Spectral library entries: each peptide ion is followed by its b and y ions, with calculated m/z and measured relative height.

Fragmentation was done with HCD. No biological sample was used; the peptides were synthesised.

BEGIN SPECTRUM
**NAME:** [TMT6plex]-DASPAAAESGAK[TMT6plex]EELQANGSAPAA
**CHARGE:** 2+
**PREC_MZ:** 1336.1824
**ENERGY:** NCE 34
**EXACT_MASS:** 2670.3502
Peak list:
    MZ 1929.972 INT 2 <y18>
    MZ 1885.991 INT 3 <b15>
    MZ 1858.934 INT 2 <y17>
    MZ 1772.907 INT 4 <b14>
    MZ 1729.892 INT 3 <y16>
    MZ 1643.864 INT 6 <b13>
    MZ 1514.822 INT 8 <b12>
    MZ 1291.659 INT 14 <b23++>
    MZ 1256.140 INT 4 <b22++>
    MZ 1207.614 INT 75 <b21++>
    MZ 1172.095 INT 81 <b20++>
    MZ 1128.569 INT 40 <y22++>
    MZ 1100.068 INT 52 <b18++>
    MZ 1086.526 INT 10 <b10>
    MZ 1085.053 INT 2 <y21++>
    MZ 1043.047 INT 42 <b17++>
    MZ 1029.505 INT 11 <b9>
    MZ 1007.528 INT 75 <b16++>
    MZ 943.499 INT 44 <b15++>
    MZ 942.473 INT 33 <b8>
    MZ 899.458 INT 2 <y10>
    MZ 886.957 INT 54 <b14++>
    MZ 865.450 INT 1 <y16++>
    MZ 822.436 INT 26 <b13++>
    MZ 813.430 INT 26 <b7>
    MZ 757.914 INT 15 <b12++>
    MZ 742.393 INT 37 <b6>
    MZ 671.356 INT 33 <b5>
    MZ 658.315 INT 2 <y8>
    MZ 600.319 INT 3 <b4>
    MZ 587.278 INT 2 <y7>
    MZ 503.266 INT 100 <b3>
    MZ 416.234 INT 48 <b2>
    MZ 345.197 INT 63 <b1>
    MZ 329.182 INT 14 <y4>
    MZ 258.145 INT 77 <y3>
    MZ 161.092 INT 2 <y2>
END SPECTRUM

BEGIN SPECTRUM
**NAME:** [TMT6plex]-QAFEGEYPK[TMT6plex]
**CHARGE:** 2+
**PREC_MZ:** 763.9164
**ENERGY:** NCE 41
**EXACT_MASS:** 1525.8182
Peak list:
    MZ 1169.604 INT 14 <y8>
    MZ 1098.567 INT 9 <y7>
    MZ 1054.504 INT 16 <b7>
    MZ 951.498 INT 5 <y6>
    MZ 891.441 INT 49 <b6>
    MZ 822.456 INT 17 <y5>
    MZ 765.434 INT 3 <y4>
    MZ 762.398 INT 17 <b5>
    MZ 705.377 INT 23 <b4>
    MZ 636.392 INT 21 <y3>
    MZ 576.334 INT 26 <b3>
    MZ 473.328 INT 100 <y2>
    MZ 429.266 INT 40 <b2>
    MZ 376.276 INT 23 <y1>
    MZ 358.229 INT 62 <b1>
END SPECTRUM

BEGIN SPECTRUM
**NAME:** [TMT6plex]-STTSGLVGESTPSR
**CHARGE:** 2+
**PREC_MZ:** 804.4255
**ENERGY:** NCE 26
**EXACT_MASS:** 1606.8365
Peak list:
    MZ 1433.732 INT 15 <b13>
    MZ 1291.649 INT 42 <y13>
    MZ 1249.647 INT 49 <b11>
    MZ 1190.601 INT 50 <y12>
    MZ 1089.553 INT 27 <y11>
    MZ 1061.568 INT 85 <b9>
    MZ 1002.521 INT 27 <y10>
    MZ 932.525 INT 13 <b8>
    MZ 875.504 INT 57 <b7>
    MZ 832.416 INT 20 <y8>
    MZ 776.435 INT 46 <b6>
    MZ 606.330 INT 18 <b4>
    MZ 547.283 INT 100 <y5>
    MZ 519.298 INT 29 <b3>
    MZ 460.251 INT 11 <y4>
    MZ 418.250 INT 36 <b2>
    MZ 359.204 INT 26 <y3>
    MZ 317.202 INT 57 <b1>
    MZ 175.119 INT 45 <y1>
END SPECTRUM

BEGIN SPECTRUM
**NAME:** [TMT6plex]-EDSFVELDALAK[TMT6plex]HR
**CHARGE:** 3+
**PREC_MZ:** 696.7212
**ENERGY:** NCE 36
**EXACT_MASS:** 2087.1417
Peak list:
    MZ 1281.748 INT 3 <y9>
    MZ 1235.599 INT 4 <b9>
    MZ 1164.562 INT 19 <b8>
    MZ 1152.705 INT 5 <y8>
    MZ 1049.535 INT 3 <b7>
    MZ 1039.621 INT 9 <y7>
    MZ 957.522 INT 13 <b13++>
    MZ 936.451 INT 28 <b6>
    MZ 924.594 INT 11 <y6>
    MZ 888.993 INT 12 <b12++>
    MZ 865.475 INT 6 <y13++>
    MZ 853.557 INT 6 <y5>
    MZ 807.962 INT 13 <y12++>
    MZ 807.409 INT 27 <b5>
    MZ 764.446 INT 3 <y11++>
    MZ 740.473 INT 13 <y4>
    MZ 708.340 INT 45 <b4>
    MZ 690.912 INT 7 <y10++>
    MZ 669.436 INT 6 <y3>
    MZ 641.377 INT 6 <y9++>
    MZ 576.856 INT 17 <y8++>
    MZ 561.272 INT 20 <b3>
    MZ 520.314 INT 6 <y7++>
    MZ 474.240 INT 37 <b2>
    MZ 462.801 INT 100 <y6++>
    MZ 427.282 INT 5 <y5++>
    MZ 370.740 INT 6 <y4++>
    MZ 359.213 INT 13 <b1>
    MZ 335.222 INT 3 <y3++>
    MZ 312.178 INT 10 <y2>
    MZ 175.119 INT 49 <y1>
END SPECTRUM

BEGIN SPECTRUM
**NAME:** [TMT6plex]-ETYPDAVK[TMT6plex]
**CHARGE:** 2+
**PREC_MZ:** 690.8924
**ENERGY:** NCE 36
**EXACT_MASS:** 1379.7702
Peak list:
    MZ 1022.572 INT 24 <y7>
    MZ 1005.509 INT 19 <b7>
    MZ 921.524 INT 21 <y6>
    MZ 906.441 INT 21 <b6>
    MZ 835.404 INT 63 <b5>
    MZ 758.461 INT 100 <y5>
    MZ 720.377 INT 2 <b4>
    MZ 661.408 INT 10 <y4>
    MZ 623.324 INT 65 <b3>
    MZ 546.381 INT 94 <y3>
    MZ 475.344 INT 18 <y2>
    MZ 461.266 INT 4 <y6++>
    MZ 460.260 INT 59 <b2>
    MZ 379.734 INT 3 <y5++>
    MZ 376.276 INT 65 <y1>
    MZ 359.213 INT 53 <b1>
END SPECTRUM

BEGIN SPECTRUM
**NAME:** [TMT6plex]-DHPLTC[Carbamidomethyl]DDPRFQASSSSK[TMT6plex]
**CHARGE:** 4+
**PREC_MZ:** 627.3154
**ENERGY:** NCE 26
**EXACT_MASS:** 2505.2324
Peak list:
    MZ 1183.525 INT 1 <b8>
    MZ 978.957 INT 1 <b15++>
    MZ 964.473 INT 1 <y15++>
    MZ 935.441 INT 2 <b14++>
    MZ 907.931 INT 26 <y14++>
    MZ 891.925 INT 2 <b13++>
    MZ 857.407 INT 8 <y13++>
    MZ 856.407 INT 1 <b12++>
    MZ 793.441 INT 1 <b5>
    MZ 777.391 INT 3 <y12++>
    MZ 724.404 INT 2 <y5>
    MZ 719.878 INT 2 <y11++>
    MZ 692.393 INT 3 <b4>
    MZ 675.668 INT 14 <y16+++>
    MZ 662.365 INT 100 <y10++>
    MZ 652.974 INT 2 <b15+++>
    MZ 637.372 INT 3 <y4>
    MZ 623.963 INT 5 <b14+++>
    MZ 594.953 INT 3 <b13+++>
    MZ 592.266 INT 58 <b8++>
    MZ 550.340 INT 4 <y3>
    MZ 534.753 INT 3 <b7++>
    MZ 482.256 INT 16 <b2>
    MZ 477.239 INT 1 <b6++>
    MZ 463.308 INT 4 <y2>
    MZ 397.224 INT 2 <b5++>
    MZ 376.276 INT 2 <y1>
    MZ 346.700 INT 6 <b4++>
    MZ 290.158 INT 1 <b3++>
END SPECTRUM

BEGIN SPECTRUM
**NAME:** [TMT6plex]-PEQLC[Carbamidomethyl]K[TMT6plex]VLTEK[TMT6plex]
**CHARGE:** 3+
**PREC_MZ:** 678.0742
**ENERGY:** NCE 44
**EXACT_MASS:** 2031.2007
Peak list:
    MZ 1335.807 INT 6 <y7>
    MZ 857.439 INT 22 <b5>
    MZ 818.518 INT 28 <y5>
    MZ 788.978 INT 11 <y9++>
    MZ 764.452 INT 9 <b9++>
    MZ 724.949 INT 9 <y8++>
    MZ 719.450 INT 66 <y4>
    MZ 713.928 INT 12 <b8++>
    MZ 697.408 INT 38 <b4>
    MZ 668.407 INT 5 <y7++>
    MZ 657.386 INT 30 <b7++>
    MZ 607.852 INT 52 <b6++>
    MZ 606.366 INT 71 <y3>
    MZ 584.324 INT 78 <b3>
    MZ 505.318 INT 41 <y2>
    MZ 456.266 INT 78 <b2>
    MZ 376.276 INT 100 <y1>
END SPECTRUM

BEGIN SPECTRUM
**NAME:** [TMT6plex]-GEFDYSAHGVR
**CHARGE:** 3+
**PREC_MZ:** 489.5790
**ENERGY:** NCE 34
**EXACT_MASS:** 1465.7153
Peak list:
    MZ 999.462 INT 6 <b7>
    MZ 928.425 INT 11 <b6>
    MZ 904.427 INT 3 <y8>
    MZ 841.393 INT 14 <b5>
    MZ 789.400 INT 7 <y7>
    MZ 678.330 INT 100 <b4>
    MZ 626.337 INT 38 <y6>
    MZ 563.303 INT 20 <b3>
    MZ 539.305 INT 29 <y5>
    MZ 468.268 INT 44 <y4>
    MZ 452.717 INT 1 <y8++>
    MZ 416.234 INT 24 <b2>
    MZ 395.204 INT 10 <y7++>
    MZ 331.209 INT 40 <y3>
    MZ 313.672 INT 11 <y6++>
    MZ 287.192 INT 2 <b1>
    MZ 274.187 INT 3 <y2>
    MZ 270.156 INT 10 <y5++>
    MZ 234.638 INT 38 <y4++>
    MZ 175.119 INT 18 <y1>
END SPECTRUM